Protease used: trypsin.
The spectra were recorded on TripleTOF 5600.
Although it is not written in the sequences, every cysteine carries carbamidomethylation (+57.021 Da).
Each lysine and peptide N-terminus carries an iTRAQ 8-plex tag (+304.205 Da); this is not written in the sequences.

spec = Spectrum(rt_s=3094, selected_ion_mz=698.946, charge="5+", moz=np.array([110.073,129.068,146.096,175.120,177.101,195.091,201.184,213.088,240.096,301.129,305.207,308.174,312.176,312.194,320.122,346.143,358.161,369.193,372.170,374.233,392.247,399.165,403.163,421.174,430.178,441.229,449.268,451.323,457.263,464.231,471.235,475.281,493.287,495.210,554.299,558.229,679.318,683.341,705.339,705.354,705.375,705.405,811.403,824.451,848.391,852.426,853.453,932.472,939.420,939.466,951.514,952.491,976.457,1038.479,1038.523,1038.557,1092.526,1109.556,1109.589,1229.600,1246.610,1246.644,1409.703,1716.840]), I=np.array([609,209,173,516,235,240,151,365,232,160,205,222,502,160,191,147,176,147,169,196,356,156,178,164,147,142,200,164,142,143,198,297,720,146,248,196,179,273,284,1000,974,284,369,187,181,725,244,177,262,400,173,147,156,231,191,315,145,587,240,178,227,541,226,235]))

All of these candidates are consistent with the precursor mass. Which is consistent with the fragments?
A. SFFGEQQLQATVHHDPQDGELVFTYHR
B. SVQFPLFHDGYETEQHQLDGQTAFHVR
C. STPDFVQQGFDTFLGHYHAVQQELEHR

C.

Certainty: 99%
Annotated peaks: immonium H = 110.073, y1 = 175.120, internal PD = 213.088, internal HY = 301.129, internal LGH = 308.174, y2 = 312.176, internal GFD = 320.122, internal YHA = 372.170, b1 = 392.247, internal GFDT = 421.174, y3 = 441.229, internal LGHY = 471.235, b2-H2O = 475.281, b2 = 493.287, internal GHYH = 495.210, y4 = 554.299, y5 = 683.341, y11++ = 705.354, b4 = 705.375, y6 = 811.403, a5 = 824.451, b5 = 852.426, y15++ = 932.472, y7 = 939.466, b6 = 951.514, y8 = 1038.523, y9-NH3 = 1092.526, y9 = 1109.556, y10-NH3 = 1229.600, y10 = 1246.644, y11 = 1409.703, y14 = 1716.840